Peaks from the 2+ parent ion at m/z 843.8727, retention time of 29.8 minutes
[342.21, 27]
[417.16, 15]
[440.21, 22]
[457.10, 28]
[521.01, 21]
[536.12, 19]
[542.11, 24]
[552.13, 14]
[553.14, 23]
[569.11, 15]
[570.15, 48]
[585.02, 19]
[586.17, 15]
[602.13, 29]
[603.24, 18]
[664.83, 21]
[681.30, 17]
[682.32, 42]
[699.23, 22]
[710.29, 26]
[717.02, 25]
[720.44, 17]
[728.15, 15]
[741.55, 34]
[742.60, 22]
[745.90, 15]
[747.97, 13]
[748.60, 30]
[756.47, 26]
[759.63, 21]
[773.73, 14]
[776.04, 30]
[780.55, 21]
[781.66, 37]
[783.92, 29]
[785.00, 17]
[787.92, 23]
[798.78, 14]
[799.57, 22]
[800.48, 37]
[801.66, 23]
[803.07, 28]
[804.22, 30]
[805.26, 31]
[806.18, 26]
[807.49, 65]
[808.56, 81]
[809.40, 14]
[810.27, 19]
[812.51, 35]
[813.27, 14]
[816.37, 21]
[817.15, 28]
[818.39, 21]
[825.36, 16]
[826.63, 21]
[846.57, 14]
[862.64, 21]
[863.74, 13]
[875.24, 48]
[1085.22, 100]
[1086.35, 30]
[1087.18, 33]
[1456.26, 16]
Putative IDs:
#1 GM(ox)GPDQPIASNADANGR: near certain, 99%
PTMs: oxidation on M2
Elemental formula: C66H107N23O27S
Calculated monoisotopic mass: 1685.7427 Da
Mass error: -7.1 ppm
Explained intensity: 21%
Backbone bonds with an ion: 6 of 16
Taxon: Pseudomonas putida
Annotation: y4 = 417.16 | y8 = 804.22 | y9 = 875.24 | y11 = 1085.22 | y13 2+ = 664.83 | y15 2+ = 741.55 | b6 = 602.13 | b6-NH3 = 585.02 | b7 or y7-H2O = 699.23 | y11 M+1 = 1086.35

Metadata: Species: Pseudomonas putida KT2440. The study identifies proteins interacting with the PHA granule phasin PhaF in Pseudomonas putida KT2440 by His6-PhaF pull-down compared with no-bait controls on Ni-Sepharose. Separately, the PHA granule-associated proteome was determined using granules isolated by glycerol or sucrose gradient methods from cells grown under nitrogen-limited, PHA-accumulating conditions. Recorded for this sample: strain: KT2440; material: PHA granules; medium: M63 nitrogen-limited minimal medium with 15 mM sodium octanoate; time: 24 hours; extract: glycerol gradient granule isolation. Enzyme used for proteolysis: trypsin. Instrument: LTQ Orbitrap Velos, CID. Expect fragment mass errors of up to 0.5 m/z.